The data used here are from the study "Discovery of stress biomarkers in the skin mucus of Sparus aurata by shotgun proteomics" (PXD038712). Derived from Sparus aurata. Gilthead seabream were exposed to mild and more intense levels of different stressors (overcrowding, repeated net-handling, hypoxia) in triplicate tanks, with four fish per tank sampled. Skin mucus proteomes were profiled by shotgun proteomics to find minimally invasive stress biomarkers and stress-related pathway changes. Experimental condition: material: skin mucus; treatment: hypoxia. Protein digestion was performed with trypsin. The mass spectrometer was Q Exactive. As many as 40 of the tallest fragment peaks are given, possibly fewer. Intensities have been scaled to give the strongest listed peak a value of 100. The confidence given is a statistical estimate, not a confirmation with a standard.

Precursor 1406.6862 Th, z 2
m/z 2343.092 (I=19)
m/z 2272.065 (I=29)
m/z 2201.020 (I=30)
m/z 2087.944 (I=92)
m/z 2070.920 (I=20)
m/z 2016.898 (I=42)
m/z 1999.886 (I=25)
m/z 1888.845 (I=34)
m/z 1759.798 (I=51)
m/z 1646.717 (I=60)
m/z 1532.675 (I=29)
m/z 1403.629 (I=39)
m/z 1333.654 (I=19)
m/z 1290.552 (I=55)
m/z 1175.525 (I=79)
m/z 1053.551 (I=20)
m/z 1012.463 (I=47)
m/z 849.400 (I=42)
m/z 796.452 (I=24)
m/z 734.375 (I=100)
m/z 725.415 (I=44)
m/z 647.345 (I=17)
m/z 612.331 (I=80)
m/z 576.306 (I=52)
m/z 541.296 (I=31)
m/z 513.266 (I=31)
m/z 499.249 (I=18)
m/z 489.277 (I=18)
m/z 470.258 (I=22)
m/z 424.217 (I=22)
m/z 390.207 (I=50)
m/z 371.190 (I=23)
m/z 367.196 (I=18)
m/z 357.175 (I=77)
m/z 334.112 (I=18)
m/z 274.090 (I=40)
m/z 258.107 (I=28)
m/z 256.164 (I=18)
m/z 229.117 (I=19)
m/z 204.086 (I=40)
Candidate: VEQIAAIAQELNELDYYDSASVNTR - very strong
Elemental formula: C121H190N32O45
Calculated mass: 2811.3563 Da
Precursor error: +0.6 ppm
Intensity explained: 87%
Precursor neutral mass: 2811.358 Da
Fragment assignments:
b2: 229.12
IAA internal: 256.16
EQ internal: 258.11
b3: 357.18
EQI internal: 371.19
y3: 390.21
b4: 470.26
y4: 489.28
b5: 541.30
y5: 576.31
b6: 612.33
y6: 647.35
b7: 725.42
y7: 734.38
b8: 796.45
y8: 849.40
y9: 1012.46
b10: 1053.55
y10: 1175.53
y11: 1290.55
y12: 1403.63
y13: 1532.68
y14: 1646.72
y15: 1759.80
y16: 1888.85
y17-NH3: 1999.89
y17: 2016.90
y18-NH3: 2070.92
y18: 2087.94
y19: 2201.02
y20: 2272.07
y21: 2343.09